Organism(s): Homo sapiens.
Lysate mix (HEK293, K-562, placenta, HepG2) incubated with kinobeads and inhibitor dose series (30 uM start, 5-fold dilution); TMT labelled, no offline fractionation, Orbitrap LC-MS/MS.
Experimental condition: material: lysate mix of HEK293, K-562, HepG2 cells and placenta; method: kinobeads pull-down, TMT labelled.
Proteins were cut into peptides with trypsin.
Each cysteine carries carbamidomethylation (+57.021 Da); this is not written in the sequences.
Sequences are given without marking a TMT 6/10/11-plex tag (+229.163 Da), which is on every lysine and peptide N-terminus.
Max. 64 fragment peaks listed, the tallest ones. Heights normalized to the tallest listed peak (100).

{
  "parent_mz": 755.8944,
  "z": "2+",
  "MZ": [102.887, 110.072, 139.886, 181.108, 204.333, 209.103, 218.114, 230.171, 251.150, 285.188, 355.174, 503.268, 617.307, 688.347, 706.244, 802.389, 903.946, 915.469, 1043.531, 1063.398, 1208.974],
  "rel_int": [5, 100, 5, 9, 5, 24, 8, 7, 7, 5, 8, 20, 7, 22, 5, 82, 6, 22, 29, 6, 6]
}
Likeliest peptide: ASDGGANIQLHAQ (0.99)
Calculated mass: 1509.7739 Da; Explained intensity: 89%; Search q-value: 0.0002; From protein: Serine/threonine-protein kinase SIK3 (SIK3, Q9Y2K2); Location: 550-562; Organism: Homo sapiens; Observed mass: 1509.774 Da; Peptide ends: one end was not made by the enzyme; Order not shown by the fragments: A1-D3, A12-Q13
Ions assigned: {"218.114": "y2", "355.174": "y3", "503.268": "b3", "617.307": "b5", "688.347": "b6", "802.389": "b7", "915.469": "b8", "1043.531": "b9", "181.108": "internal HA-CO", "209.103": "internal HA", "251.150": "internal LH", "110.072": "immonium H", "230.171": "cleaved tag"}